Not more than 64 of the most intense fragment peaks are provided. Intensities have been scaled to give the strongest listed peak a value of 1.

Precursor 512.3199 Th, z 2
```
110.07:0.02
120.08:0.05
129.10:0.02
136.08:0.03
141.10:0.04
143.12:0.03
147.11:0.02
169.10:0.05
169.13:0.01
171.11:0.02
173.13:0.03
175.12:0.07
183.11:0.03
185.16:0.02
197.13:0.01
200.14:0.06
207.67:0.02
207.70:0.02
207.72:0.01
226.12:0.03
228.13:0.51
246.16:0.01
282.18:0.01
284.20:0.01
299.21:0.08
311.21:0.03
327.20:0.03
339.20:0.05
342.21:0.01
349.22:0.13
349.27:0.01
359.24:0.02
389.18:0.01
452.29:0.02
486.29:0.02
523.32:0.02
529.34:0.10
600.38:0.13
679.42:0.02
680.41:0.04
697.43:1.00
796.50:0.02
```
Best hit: GGLVPAGLLAR (prob. 0.60) or GGLVPGALLAR (prob. 0.35)
Measured neutral mass: 1022.625 Da
Explained peaks (best match):
* 175.12 = y1
* 246.16 = y2
* 359.24 = y3
* 529.34 = y5
* 600.38 = y6
* 697.43 = y7
* 349.22 = y7 2+
* 796.50 = y8
* 228.13 = b3
* 327.20 = b4
* 342.21 = y3-NH3
* 680.41 = y7-NH3
* 200.14 = a3
* 299.21 = a4
* 141.10 = int(PA-CO)
* 143.12 = int(GL-CO)
* 169.10 = int(PA)
* 169.13 = int(VP-CO)
* 171.11 = int(GL)
* 197.13 = int(VP)
* 226.12 = int(PAG)
* 284.20 = int(GLL)
* 339.20 = int(PAGL)
* 452.29 = int(PAGLL)
* 523.32 = int(PAGLLA)

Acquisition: enzyme=trypsin. Acquisition: HCD on Q Exactive.